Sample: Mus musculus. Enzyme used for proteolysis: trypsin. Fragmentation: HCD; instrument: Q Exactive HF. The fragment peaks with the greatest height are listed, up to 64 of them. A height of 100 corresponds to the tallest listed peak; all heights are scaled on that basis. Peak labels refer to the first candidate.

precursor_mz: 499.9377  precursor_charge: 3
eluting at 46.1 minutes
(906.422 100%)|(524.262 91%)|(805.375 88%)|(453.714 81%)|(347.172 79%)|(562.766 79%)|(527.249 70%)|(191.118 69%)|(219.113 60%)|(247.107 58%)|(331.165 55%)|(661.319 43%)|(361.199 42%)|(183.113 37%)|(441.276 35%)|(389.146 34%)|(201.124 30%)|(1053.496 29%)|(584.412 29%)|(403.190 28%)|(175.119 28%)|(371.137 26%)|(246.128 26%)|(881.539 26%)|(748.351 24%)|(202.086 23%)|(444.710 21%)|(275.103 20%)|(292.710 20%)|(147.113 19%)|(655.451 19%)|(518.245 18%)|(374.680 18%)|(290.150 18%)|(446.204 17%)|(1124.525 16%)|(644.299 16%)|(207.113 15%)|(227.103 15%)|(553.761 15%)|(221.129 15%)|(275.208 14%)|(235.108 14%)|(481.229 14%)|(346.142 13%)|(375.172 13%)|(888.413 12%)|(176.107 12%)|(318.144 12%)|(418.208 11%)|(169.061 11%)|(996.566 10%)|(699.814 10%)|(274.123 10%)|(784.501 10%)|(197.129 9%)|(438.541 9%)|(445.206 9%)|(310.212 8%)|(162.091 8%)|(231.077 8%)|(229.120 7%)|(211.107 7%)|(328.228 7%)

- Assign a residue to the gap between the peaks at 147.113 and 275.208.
  The distance between the peaks is 128.095, which fits the residue mass of lysine (K), 128.095.

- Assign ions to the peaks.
  y8^2+	441.276
b3	389.146
a2	201.124
y5	584.412
b3-H2O	371.137
y8	881.539
y5^2+	292.710
y1	147.113
y6	655.451
y2	275.208
y9	996.566
y7	784.501
b2	229.120
b2-H2O	211.107
y6^2+	328.228

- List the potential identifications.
  EVC[Carbamidomethyl]LDPEAPVIKK (secure)

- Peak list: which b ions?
  b2 and b3.

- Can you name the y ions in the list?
  y1, y2, y5, y6, y7, y8 and y9.